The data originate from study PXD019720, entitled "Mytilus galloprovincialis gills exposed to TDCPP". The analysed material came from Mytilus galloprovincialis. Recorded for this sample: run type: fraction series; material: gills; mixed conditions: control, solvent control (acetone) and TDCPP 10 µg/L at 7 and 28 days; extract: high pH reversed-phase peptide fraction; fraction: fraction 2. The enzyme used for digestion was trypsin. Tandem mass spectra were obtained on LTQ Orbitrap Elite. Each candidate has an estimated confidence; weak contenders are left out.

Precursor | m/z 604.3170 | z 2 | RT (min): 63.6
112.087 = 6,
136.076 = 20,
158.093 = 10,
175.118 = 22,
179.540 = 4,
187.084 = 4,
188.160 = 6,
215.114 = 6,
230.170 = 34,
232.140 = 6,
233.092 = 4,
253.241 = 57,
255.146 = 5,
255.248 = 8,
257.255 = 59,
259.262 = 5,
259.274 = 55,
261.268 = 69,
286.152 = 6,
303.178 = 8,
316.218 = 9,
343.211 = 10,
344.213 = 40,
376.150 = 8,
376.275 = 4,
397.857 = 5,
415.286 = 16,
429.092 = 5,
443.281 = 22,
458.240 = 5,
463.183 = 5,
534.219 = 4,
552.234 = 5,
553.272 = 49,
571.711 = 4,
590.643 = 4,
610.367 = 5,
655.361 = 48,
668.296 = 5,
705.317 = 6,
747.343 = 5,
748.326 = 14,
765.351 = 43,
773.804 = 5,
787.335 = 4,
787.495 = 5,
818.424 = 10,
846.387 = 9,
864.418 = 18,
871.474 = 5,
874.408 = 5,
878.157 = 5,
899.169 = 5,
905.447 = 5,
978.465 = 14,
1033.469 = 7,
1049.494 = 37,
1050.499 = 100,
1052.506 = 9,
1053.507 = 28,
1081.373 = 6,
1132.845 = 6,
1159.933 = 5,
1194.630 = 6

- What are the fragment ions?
  175.118 -> y(1)+, 232.140 -> y(2)+, 303.178 -> y(3)+, 553.272 -> y(5)+, 668.296 -> y(6)+, 765.351 -> y(7)+, 864.418 -> y(8)+, 344.213 -> b(1)+, 443.281 -> b(2)+, 655.361 -> b(4)+, 818.424 -> b(5)+, 905.447 -> b(6)+, 158.093 -> y(1)-NH3+, 215.114 -> y(2)-NH3+, 286.152 -> y(3)-NH3+, 747.343 -> y(7)-H2O+, 748.326 -> y(7)-NH3+, 316.218 -> a(1)+, 415.286 -> a(2)+, 376.150 -> internal-PDY, 463.183 -> internal-PDYS, 534.219 -> internal-PDYSA, 112.087 -> immonium R-NH3, 136.076 -> immonium Y, 230.170 -> whole tag

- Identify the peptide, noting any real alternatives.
  (tmt)-NVPDYSAGR, 0.99

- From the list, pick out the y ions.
  y1, y2, y3, y5, y6, y7 and y8.

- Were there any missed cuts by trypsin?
  No.

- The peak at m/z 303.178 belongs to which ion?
  Peak at m/z 303.178, assigned y(3)+: the last 3 residues (AGR), charge 1+.

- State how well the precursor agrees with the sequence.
  Taking 604.3171 as the calculated m/z, the error equals -0.1 ppm.